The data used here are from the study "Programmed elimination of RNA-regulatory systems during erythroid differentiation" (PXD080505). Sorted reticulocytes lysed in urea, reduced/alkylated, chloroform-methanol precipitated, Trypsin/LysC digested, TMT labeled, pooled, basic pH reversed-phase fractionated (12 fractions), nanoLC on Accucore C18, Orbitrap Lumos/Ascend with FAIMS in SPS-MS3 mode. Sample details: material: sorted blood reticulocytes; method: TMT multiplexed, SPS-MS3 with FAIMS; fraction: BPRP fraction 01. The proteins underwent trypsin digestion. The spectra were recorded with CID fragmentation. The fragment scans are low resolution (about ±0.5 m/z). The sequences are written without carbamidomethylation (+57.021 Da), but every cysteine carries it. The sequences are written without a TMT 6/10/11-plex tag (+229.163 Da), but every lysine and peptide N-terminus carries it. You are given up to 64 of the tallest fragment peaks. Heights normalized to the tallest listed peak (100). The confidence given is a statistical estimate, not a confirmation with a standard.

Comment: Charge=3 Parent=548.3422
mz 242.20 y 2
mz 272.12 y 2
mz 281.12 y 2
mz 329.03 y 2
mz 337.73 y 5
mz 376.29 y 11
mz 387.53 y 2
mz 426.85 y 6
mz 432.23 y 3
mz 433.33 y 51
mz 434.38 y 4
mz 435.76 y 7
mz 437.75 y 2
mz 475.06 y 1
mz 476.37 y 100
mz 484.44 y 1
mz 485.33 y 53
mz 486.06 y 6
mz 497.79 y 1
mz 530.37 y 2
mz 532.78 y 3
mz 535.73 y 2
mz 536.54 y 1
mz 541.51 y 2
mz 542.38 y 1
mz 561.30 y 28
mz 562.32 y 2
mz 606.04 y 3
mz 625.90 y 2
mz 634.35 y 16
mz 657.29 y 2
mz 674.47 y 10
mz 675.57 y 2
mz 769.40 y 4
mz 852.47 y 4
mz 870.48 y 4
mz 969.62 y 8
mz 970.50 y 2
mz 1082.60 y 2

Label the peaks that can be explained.
y1 +K 376.29, y2 +G 433.33, y3 +Q 561.30, y3++ 281.12, y4 +L 674.47, y4++ 337.73, b5 769.40, b6 +T 870.48, b6++ 435.76, b7 +V 969.62, b7++ 485.33, b9++ +LQ 606.04, b10++ +G 634.35, b6-H2O 852.47, b6-H2O++ 426.85, b7-H2O++ 476.37, b8-H2O++ 532.78, y2 13C 434.38, y3 13C 562.32, y4 13C 675.57, b7 13C 970.50

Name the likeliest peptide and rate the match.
{"EPTLVTVLQGK": 0.99}